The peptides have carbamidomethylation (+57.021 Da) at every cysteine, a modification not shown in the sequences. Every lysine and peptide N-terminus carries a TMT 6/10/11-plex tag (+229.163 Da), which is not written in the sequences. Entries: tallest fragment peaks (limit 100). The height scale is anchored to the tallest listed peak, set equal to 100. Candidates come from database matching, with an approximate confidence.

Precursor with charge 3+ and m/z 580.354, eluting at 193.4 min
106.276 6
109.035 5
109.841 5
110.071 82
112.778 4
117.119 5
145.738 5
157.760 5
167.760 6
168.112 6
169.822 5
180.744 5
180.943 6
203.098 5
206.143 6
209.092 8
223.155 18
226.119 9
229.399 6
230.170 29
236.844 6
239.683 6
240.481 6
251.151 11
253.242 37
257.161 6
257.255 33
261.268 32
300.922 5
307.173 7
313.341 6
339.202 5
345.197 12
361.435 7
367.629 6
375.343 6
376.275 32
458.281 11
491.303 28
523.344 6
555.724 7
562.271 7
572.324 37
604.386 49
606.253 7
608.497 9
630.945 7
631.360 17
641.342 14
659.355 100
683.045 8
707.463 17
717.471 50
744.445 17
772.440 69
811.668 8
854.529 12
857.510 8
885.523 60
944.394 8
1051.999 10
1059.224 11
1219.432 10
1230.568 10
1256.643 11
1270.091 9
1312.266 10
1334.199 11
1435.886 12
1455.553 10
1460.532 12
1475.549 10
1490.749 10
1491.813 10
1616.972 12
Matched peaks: 376.275: y1 +K, 491.303: y2 +D, 604.386: y3 +L, 717.471: y4 +L, 854.529: y5 +H, 345.197: b1 +D, 458.281: b2 +I, 572.324: b3 +N, 659.355: b4 +S, 772.440: b5 +I, 885.523: b6 +L, 641.342: b4-H2O, 631.360: a4, 744.445: a5, 223.155: internal-LH-CO, 251.151: internal-LH, 110.071: imm H, 230.170: cleaved tag
Rank 1: DINSILHLLDK
Confidence: 99%
Mods: only the fixed ones | Calculated mass: 1738.0395 Da | Matched intensity: 56% | Cleavages seen: 10 of 10 | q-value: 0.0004 | Observed mass: 1738.040 Da

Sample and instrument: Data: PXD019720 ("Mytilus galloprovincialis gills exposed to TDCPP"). The origin of the sample is Mytilus galloprovincialis. Sample details: run type: fraction series; material: gills; mixed conditions: control, solvent control (acetone) and TDCPP 10 µg/L at 7 and 28 days; extract: high pH reversed-phase peptide fraction; fraction: fraction 7. Proteolysis was carried out with trypsin. These spectra were measured on LTQ Orbitrap Elite.